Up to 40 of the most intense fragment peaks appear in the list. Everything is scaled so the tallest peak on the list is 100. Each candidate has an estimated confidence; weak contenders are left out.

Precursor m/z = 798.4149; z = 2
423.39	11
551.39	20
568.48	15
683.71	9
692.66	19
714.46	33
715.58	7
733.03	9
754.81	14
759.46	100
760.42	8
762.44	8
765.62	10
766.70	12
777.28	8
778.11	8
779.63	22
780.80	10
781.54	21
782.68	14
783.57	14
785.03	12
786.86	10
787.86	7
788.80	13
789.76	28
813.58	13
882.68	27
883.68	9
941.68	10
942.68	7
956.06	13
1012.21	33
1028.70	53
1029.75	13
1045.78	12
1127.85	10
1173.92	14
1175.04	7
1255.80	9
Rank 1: VLQQVSQVYQTM[Oxidation]R (99%)
Modified residues: oxidation on M12
Calculated monoisotopic mass: 1594.8137 Da
Precursor error: +1.0 ppm
Share of listed intensity explained: 49%
Bond coverage: 9 of 12
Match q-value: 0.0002
Measured neutral mass: 1594.815 Da
Peak annotations: 423.39 [y3], 551.39 [y4], 568.48 [b5], 692.66 [y11++], 714.46 [y5], 715.58 [y5 isotope], 765.62 [b7-H2O], 789.76 [p-H2O++], 813.58 [y6], 882.68 [b8], 883.68 [b8 isotope], 941.68 [y7], 942.68 [y7 isotope], 1028.70 [y8], 1029.75 [y8 isotope], 1045.78 [b9], 1127.85 [y9], 1173.92 [b10], 1175.04 [b10 isotope], 1255.80 [y10]

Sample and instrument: Sample: Selaginella moellendorffii. Peptides were produced with trypsin as the protease. Data were collected on Orbitrap Fusion Lumos. The fragment scans are low resolution (about ±0.5 m/z).